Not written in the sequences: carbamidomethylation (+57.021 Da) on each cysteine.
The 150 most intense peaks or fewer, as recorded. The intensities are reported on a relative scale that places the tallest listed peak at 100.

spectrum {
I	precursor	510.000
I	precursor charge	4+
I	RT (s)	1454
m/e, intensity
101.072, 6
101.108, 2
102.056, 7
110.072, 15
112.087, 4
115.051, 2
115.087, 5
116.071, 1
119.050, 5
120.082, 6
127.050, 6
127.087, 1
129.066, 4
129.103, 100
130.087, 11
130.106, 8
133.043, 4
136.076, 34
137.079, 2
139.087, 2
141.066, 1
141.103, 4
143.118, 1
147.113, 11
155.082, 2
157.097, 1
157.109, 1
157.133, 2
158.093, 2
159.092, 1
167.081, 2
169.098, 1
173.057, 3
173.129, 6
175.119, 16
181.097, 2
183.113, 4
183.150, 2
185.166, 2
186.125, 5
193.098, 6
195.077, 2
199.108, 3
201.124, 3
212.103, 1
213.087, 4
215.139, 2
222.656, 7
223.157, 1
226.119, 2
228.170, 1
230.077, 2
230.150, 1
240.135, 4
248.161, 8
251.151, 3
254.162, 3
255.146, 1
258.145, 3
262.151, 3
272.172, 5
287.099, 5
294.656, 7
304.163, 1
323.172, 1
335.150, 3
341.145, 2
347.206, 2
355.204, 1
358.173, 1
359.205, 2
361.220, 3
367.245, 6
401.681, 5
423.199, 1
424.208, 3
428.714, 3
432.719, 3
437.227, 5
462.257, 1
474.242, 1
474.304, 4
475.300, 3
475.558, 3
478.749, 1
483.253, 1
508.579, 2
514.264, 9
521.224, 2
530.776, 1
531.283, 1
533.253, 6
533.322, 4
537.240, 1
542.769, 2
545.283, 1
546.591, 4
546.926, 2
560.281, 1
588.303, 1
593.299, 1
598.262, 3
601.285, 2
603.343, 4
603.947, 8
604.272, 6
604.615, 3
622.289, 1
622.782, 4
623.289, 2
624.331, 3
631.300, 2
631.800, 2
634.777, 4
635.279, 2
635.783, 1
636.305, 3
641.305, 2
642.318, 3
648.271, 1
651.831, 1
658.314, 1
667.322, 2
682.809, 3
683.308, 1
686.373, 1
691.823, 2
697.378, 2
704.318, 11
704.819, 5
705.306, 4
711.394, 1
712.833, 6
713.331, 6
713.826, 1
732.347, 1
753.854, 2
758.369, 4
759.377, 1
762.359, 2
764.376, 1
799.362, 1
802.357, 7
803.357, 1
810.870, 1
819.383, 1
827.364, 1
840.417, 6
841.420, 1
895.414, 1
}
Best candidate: VKGNN[+0.9840]VYCLDRECRPR
Probability: 0.65
Also possible: VKGN[+0.9840]NVYCLDRECRPR (prob. 0.35)
The site of the modification is ambiguous.
Species: Homo sapiens
Marked peaks (first sequence): 175.119 y1 +R, 272.172 y2 +P, 588.303 y4 +CR, 294.656 y4^2, 437.227 y6^2 +RE, 631.300 y9^2 +CLD, 712.833 y10^2 +Y, 475.558 y10^3, 762.359 y11^2 +V, 603.947 y14^3 +GNN[+0.9840], 228.170 b2 +VK, 514.264 b5 +GNN[+0.9840], 537.240 b13^3, 157.109 y1-H2O, 158.093 y1-NH3, 254.162 y2-H2O, 255.146 y2-NH3, 428.714 y6-NH3^2, 542.769 y8-NH3^2, 622.289 y9-H2O^2, 622.782 y9-NH3^2, 704.318 y10-NH3^2, 753.854 y11-NH3^2, 810.870 y12-H2O^2, 287.099 internal GNN[+0.9840], 101.108 imm. K, 102.056 imm. E, 112.087 imm. R-NH3, 133.043 imm. C(cam), 136.076 imm. Y, 137.079 imm. Y+i, 623.289 y9-NH3^2+i, 631.800 y9^2+i, 704.819 y10-NH3^2+i, 713.331 y10^2+i

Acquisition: The analysed material came from Homo sapiens. Experimental condition: material: peripheral blood mononuclear cells; treatment: inflammatory stimulation; extract: cytoplasmic protein fraction; method: Q Exactive, shotgun LC-MS/MS. Proteins were subjected to digestion with trypsin. Fragmentation | HCD.